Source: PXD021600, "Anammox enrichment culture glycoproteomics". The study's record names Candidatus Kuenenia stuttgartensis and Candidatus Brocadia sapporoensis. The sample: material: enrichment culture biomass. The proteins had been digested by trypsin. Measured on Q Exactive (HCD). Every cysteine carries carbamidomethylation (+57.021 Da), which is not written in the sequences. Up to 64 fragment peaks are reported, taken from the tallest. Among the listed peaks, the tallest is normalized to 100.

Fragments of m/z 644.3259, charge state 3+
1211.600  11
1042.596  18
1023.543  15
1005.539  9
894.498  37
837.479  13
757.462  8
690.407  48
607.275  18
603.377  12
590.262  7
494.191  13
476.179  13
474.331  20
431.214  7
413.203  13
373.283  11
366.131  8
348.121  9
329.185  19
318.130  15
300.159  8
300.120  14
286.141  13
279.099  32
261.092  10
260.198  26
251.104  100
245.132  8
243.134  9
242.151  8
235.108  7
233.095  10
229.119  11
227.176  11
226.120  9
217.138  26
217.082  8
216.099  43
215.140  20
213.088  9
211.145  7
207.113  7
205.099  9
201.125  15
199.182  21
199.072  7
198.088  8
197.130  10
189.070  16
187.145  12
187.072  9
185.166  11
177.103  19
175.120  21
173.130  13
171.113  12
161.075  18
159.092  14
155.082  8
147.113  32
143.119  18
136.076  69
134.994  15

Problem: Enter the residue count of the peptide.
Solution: Number of residues: 17.

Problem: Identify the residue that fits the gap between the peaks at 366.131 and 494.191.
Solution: The two peaks differ by 128.060; this matches glutamine (Q), residue mass 128.059.

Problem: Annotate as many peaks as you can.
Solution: y1 147.113; y2 260.198; y3 373.283; y3++ 187.145; y4 474.331; y5 603.377; y6 690.407; y7 837.479; y8 894.498; y9 1023.543; y11 1211.600; b2 279.099; b3 366.131; b4 494.191; b5 607.275; y9-H2O 1005.539; b2-H2O 261.092; b3-H2O 348.121; b4-H2O 476.179; a2 251.104; IG-CO internal 143.119; GM-CO internal 161.075; IG internal 171.113; GF-CO internal 177.103; EG internal 187.072; GM internal 189.070; TL-H2O internal 197.130; SQ-H2O internal 198.088; SE-H2O internal 199.072; LI-CO internal 199.182; GF internal 205.099; FS-CO internal 207.113; TL internal 215.140; SQ internal 216.099; SE internal 217.082; LI internal 227.176; FS internal 235.108; QL internal 242.151; SET-H2O internal 300.120; SET internal 318.130; SQL internal 329.185; SETL internal 431.214; imm. Y 136.076

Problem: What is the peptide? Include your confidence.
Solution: DYSQLIGMEGFSETLLK, probability 0.99